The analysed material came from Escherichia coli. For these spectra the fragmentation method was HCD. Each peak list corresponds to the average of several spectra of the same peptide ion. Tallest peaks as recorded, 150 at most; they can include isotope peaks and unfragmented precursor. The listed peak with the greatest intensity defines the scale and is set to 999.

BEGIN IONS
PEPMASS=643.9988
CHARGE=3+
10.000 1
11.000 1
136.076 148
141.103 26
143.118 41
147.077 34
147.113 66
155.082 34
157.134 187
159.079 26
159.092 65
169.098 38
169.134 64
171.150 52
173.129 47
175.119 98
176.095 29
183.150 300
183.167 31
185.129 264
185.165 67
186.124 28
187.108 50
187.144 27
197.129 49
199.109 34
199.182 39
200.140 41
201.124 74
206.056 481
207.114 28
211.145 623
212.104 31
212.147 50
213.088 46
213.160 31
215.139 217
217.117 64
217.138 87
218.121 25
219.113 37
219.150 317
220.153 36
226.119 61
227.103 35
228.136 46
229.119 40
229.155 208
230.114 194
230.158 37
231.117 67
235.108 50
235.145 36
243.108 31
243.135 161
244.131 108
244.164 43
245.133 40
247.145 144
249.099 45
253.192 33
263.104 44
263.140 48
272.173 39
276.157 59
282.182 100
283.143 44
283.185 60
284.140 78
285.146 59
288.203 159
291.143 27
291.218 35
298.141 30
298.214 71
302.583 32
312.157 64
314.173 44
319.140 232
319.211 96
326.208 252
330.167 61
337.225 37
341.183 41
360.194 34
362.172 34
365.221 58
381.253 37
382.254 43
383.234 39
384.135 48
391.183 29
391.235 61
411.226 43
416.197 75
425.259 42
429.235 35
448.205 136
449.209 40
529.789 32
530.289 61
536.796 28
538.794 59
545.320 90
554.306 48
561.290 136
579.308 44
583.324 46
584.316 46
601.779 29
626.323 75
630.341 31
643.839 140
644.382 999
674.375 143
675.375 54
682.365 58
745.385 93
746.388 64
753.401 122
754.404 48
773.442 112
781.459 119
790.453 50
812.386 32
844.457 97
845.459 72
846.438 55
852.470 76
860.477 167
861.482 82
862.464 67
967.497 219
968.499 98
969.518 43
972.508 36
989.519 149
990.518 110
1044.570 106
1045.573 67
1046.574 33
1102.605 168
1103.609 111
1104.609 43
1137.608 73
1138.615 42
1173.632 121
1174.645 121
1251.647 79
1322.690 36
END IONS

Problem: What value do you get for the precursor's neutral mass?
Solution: A neutral mass of 1928.975 Da follows from (m/z − 1.00728) × 3.

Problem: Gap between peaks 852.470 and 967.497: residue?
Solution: The two peaks differ by 115.027; this matches aspartate (D), residue mass 115.027.

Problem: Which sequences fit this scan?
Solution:
1. FVVDFANGIDVAQEHIR [very strong, 99%]

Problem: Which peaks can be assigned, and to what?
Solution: 175.119 y(1)+; 219.150 a(2)+; 220.153 a(2)+ iso1; 247.145 b(2)+; 288.203 y(2)+; 425.259 y(3)+; 554.306 y(4)+; 626.323 y(11)++; 682.365 y(5)+; 753.401 y(6)+; 754.404 y(6)+ iso1; 852.470 y(7)+; 967.497 y(8)+; 968.499 y(8)+ iso1; 969.518 y(8)+ iso2; 1137.608 y(10)+; 1138.615 y(10)+ iso1; 1251.647 y(11)+; 1322.690 y(12)+